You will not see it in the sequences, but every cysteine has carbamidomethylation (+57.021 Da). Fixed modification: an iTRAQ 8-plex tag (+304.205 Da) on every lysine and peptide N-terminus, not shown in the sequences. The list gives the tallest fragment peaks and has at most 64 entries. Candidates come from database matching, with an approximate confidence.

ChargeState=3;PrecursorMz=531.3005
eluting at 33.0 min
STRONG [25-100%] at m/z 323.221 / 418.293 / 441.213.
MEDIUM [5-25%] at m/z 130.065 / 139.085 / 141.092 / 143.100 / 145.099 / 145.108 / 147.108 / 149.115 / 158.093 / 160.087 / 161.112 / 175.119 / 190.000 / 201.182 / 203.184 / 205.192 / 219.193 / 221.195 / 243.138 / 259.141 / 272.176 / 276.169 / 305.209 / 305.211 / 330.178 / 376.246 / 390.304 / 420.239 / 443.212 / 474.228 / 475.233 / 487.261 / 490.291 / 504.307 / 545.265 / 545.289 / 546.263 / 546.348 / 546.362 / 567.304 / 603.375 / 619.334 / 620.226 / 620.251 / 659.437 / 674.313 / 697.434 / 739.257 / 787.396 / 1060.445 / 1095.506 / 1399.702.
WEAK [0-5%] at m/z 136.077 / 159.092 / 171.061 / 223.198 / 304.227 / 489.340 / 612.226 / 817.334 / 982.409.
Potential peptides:
1. AQVEQELTTLR 0.90
Monoisotopic mass: 1590.8884 Da | Mass error: -5.5 ppm | Matched intensity: 9% | From protein: Plectin (Plec, Q9QXS1) | Protein positions: 2327-2337 | Taxon: Mus musculus
Fragment matches:
158.093,y1-NH3+
175.119,y1+
305.211,cleaved tag
376.246,b1+
490.291,y4+
504.307,b2+
603.375,b3+

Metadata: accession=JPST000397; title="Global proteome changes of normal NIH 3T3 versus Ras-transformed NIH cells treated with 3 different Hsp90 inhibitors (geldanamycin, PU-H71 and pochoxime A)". The sample comes from Mus musculus. Conditions of this sample: material: cultured fibroblast cells; time: 24 h treatment; medium: DMEM with 10% fetal bovine serum; mixed in run: normal NIH-3T3 and Ras-transformed NIH-3T3 cells treated with vehicle (DMSO), geldanamycin, PU-H71 or pochoxime A. Digestion was done with trypsin. Run on TripleTOF 5600.